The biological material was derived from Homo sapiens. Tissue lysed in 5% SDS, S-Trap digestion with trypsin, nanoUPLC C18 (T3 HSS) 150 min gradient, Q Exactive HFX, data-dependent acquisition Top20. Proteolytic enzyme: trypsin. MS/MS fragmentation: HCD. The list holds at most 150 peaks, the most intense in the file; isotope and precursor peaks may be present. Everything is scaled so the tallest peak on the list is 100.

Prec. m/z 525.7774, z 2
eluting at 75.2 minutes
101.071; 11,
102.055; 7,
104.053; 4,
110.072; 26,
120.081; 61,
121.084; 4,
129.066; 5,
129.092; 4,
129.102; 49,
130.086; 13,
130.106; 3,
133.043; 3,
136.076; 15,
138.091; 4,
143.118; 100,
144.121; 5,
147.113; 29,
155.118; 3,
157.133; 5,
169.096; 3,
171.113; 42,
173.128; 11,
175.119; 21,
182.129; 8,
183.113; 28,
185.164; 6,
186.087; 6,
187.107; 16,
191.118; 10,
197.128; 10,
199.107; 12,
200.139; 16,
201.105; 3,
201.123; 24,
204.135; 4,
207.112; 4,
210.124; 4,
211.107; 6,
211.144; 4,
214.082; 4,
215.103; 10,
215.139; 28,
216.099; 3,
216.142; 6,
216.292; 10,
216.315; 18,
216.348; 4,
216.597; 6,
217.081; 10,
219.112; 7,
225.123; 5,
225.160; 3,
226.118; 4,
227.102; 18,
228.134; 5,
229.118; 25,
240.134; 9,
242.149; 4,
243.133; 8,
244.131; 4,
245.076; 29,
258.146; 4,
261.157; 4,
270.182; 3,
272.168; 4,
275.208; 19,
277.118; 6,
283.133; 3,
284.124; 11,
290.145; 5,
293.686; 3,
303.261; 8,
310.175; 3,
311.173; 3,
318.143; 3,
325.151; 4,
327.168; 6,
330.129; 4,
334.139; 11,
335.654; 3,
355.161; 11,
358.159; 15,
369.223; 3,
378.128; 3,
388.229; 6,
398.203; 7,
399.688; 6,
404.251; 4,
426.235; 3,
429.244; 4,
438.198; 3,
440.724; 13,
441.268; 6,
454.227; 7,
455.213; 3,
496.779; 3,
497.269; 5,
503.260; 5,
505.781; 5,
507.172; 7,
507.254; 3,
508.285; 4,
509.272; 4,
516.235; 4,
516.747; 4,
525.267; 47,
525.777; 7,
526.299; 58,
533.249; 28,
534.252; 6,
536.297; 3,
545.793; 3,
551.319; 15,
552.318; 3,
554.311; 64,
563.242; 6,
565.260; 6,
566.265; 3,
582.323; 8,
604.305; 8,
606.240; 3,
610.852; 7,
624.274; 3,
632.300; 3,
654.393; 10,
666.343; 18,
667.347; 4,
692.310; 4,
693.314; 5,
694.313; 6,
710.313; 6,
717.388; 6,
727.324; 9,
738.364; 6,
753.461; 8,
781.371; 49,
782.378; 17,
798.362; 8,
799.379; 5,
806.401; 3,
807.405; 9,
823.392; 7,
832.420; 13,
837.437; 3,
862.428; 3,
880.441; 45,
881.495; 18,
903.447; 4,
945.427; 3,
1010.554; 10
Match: GLVDDFEKK (99%)
Mods: none; Chemical formula: C47H75N11O16; Calculated monoisotopic mass: 1049.5393 Da; Explained intensity: 33%; Cleavages seen: 8 of 8; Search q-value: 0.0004; Protein match: ATP synthase peripheral stalk subunit d, mitochondrial (ATP5PD, O75947); Residues: 65-73; Organism: Homo sapiens; Precursor neutral mass: 1049.540 Da; Cleavage: one end was not made by the enzyme; Order taken from the database: none
Assignments:
102.055 immonium E
120.081 immonium F
121.084 immonium F 13C
129.102 y1-H2O
130.086 y1-NH3
130.106 y1-H2O 13C
143.118 a2
144.121 a2 13C
147.113 y1
171.113 b2
270.182 b3
275.208 y2
330.129 int VDD
378.128 int DDF
404.251 y3
440.724 y7++
497.269 y8++
507.172 int DDFE
525.777 precursor++
551.319 y4
552.318 y4 13C
666.343 y5
667.347 y5 13C
781.371 y6
782.378 y6 13C
862.428 y7-H2O
880.441 y7